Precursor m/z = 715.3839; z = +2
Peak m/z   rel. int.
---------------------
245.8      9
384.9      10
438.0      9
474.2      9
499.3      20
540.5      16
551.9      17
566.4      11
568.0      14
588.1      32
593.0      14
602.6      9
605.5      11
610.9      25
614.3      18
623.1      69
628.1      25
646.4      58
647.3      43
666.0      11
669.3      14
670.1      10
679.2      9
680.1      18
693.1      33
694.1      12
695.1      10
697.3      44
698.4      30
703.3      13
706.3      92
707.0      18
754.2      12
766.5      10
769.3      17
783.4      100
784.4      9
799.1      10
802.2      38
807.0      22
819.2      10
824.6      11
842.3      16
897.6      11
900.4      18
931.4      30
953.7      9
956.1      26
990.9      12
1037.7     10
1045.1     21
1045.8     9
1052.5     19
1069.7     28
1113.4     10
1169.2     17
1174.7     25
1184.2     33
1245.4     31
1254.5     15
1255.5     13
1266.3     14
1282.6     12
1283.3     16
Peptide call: IAAENETINLDVK
P(correct): 0.99
Alternatives: none found
Explained intensity: 33%
Backbone bonds with an ion: 8 of 12
Source protein: Phosphoribosylformylglycinamidine synthase subunit PurL (purL, A0A2T5IIH5)
Measured neutral mass: 1428.753 Da
Peak labels: 245.8 (y2), 384.9 (b4), 474.2 (y4), 499.3 (b5), 588.1 (y5), 623.1 (y11 2+), 628.1 (b6), 706.3 (precursor-H2O 2+), 802.2 (y7), 842.3 (b8), 931.4 (y8), 956.1 (b9), 1184.2 (b11), 1245.4 (y11), 1283.3 (b12)

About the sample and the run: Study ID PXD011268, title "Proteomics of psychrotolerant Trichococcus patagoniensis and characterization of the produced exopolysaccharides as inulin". Species: Trichococcus patagoniensis. Sample details: strain: DSM 18806T; material: cells; treatment: growth at 30 °C; extract: French press lysate, in-gel tryptic digest; fraction: gel slice d. Proteins were subjected to digestion with trypsin. Fragmentation: CID; instrument: LTQ Orbitrap. Fragments were measured at unit resolution, so match them within 0.5 m/z.